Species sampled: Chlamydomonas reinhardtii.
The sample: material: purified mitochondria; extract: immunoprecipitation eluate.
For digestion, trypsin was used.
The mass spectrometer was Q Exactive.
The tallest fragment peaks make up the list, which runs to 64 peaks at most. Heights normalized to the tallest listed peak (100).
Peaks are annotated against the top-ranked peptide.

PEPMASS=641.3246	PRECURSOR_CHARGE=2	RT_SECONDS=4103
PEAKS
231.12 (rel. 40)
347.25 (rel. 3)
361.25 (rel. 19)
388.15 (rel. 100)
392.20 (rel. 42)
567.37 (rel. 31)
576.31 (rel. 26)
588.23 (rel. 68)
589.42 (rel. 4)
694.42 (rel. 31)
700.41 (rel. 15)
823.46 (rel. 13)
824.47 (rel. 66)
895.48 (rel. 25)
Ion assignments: y3 (361.25), y6 (694.42), y7 (823.46), b3 (388.15), b5 (588.23), a2 (231.12)
ID: [-17.0265]-QFEAEVYALTK
Assignment confidence: high
Other candidates: n/a
Elemental formula: C60H88N12O19 | Calculated monoisotopic mass: 1280.6289 Da | Bond coverage: 4 of 10 | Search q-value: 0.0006 | Organism: Chlamydomonas reinhardtii | Precursor neutral mass: 1280.635 Da